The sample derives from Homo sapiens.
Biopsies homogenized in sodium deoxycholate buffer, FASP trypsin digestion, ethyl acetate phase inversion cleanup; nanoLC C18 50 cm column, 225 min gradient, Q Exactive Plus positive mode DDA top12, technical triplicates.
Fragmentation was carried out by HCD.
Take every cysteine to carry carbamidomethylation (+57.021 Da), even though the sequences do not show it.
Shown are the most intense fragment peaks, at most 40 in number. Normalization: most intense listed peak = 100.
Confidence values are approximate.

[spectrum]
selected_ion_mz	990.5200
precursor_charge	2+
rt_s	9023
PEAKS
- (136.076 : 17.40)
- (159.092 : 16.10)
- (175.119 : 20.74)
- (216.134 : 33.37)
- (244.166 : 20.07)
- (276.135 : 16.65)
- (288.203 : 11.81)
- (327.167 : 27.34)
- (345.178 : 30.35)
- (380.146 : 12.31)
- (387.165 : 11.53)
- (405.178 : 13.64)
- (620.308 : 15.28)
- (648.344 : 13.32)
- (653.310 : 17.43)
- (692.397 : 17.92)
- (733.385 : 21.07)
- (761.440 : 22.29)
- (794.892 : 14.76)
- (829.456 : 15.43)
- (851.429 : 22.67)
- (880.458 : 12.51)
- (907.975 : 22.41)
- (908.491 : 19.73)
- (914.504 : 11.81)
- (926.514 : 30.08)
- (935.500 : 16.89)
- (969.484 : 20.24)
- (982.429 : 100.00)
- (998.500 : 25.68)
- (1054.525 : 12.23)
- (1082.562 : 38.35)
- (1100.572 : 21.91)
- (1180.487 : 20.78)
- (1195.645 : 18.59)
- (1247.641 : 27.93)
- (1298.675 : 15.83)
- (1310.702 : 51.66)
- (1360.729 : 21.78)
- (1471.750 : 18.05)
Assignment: SKEFQLFSSPHGKDLLF - very high, 99%
Modifications: none
Residues the ladder does not order: S1-K2, F4-Q5, G12-D14
Fragment assignments: b2 at 216.134, int FQ at 276.135, b3-H2O at 327.167, b3 at 345.178, int EFQ-H2O at 387.165, int EFQ at 405.178, b5 at 620.308, int PHGKDL at 648.344, y6 at 692.397, b6 at 733.385, b14²⁺ at 794.892, y7 at 829.456, b15²⁺ at 851.429, b7 at 880.458, b16²⁺ at 907.975, y8-H2O at 908.491, y8 at 926.514, b9 at 1054.525, y10-H2O at 1082.562, y10 at 1100.572, y11 at 1247.641, y12 at 1360.729, y13-NH3 at 1471.750